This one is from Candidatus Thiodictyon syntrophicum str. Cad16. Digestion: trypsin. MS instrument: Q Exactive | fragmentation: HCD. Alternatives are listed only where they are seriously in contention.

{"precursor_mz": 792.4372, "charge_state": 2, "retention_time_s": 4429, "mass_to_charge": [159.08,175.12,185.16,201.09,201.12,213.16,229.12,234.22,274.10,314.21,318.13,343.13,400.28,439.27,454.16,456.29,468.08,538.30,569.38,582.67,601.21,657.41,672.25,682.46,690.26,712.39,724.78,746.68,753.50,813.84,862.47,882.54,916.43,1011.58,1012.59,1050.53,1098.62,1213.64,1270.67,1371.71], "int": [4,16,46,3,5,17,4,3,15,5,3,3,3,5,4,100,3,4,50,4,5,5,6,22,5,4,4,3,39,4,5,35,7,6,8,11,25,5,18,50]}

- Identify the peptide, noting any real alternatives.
  LVTGDSEEALLPLAR
Confidence: 99%
Other possibilities: none found

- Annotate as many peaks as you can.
  175.12 -> y1 +R | 456.29 -> y4 +PLA | 569.38 -> y5 +L | 682.46 -> y6 +L | 753.50 -> y7 +A | 882.54 -> y8 +E | 1011.58 -> y9 +E | 1098.62 -> y10 +S | 1213.64 -> y11 +D | 1270.67 -> y12 +G | 1371.71 -> y13 +T | 213.16 -> b2 +LV | 314.21 -> b3 +T | 439.27 -> y4-NH3 | 185.16 -> a2 | 159.08 -> internal TG | 201.09 -> internal EA | 201.12 -> internal VT | 274.10 -> internal TGD | 1012.59 -> y9 isotope

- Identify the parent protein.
  Cyanophycin synthetase (THSYN_26990, A0A2K8UF83), residues 661 to 675.

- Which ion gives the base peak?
  m/z 456.29 is y4: the last 4 residues (PLAR), charge 1+.

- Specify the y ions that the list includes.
  y1, y4, y5, y6, y7, y8, y9, y10, y11, y12 and y13.

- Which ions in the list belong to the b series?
  b2 and b3.